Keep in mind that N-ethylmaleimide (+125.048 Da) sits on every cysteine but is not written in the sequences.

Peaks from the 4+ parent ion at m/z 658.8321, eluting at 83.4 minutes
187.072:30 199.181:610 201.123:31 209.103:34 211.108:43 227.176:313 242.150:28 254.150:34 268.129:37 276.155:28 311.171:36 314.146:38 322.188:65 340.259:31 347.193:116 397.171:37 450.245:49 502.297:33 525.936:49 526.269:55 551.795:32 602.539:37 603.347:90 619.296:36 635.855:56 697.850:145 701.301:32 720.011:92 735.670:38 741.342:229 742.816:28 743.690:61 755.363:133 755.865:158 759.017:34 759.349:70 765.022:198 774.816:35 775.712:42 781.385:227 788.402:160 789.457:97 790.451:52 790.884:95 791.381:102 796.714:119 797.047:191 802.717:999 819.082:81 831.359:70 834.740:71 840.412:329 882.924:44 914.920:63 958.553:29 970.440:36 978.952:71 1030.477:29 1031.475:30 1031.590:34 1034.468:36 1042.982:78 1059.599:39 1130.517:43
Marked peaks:
276.155  y2
347.193  y3
551.795  y9++
697.850  y11++
755.363  y12++
790.884  y13++
914.920  y15++
978.952  y16++
1042.982  y17++
741.342  y18+++
765.022  y19+++
802.717  y20+++
840.412  y21+++
227.176  b2
340.259  b3
882.924  y15-CH4SO++
970.440  y16-NH3++
1034.468  y17-NH3++
1059.599  b10-CH4SO
199.181  a2
187.072  internal-AD
209.103  internal-AH
322.188  internal-LAH
450.245  internal-LAHQ
755.865  y12++ 13C
791.381  y13++ 13C
Peptide call: LLLAHQQM[Oxidation]TADYEKVRQEDAEK, 0.99
Molecular formula: C112H182N32O39S
Monoisotopic mass: 2631.2963 Da
Mass error: +1.1 ppm
Backbone bonds with an ion: 13 of 21
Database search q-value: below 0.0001
Protein match: Kinesin heavy chain (Khc, P17210)
Protein positions: 761-782
Protein's organism: Drosophila melanogaster
Order not fixed by the main ion series: M8-T9, Y12-E13, K14-D19, E21-K22

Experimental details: Sample source (organism): Drosophila melanogaster. Conditions of this sample: strain: S2R+; material: cells; genotype: control knockdown (lacZ dsRNA). Digestion of the proteins employed trypsin. Fragmentation by HCD; spectra measured on Q Exactive Plus.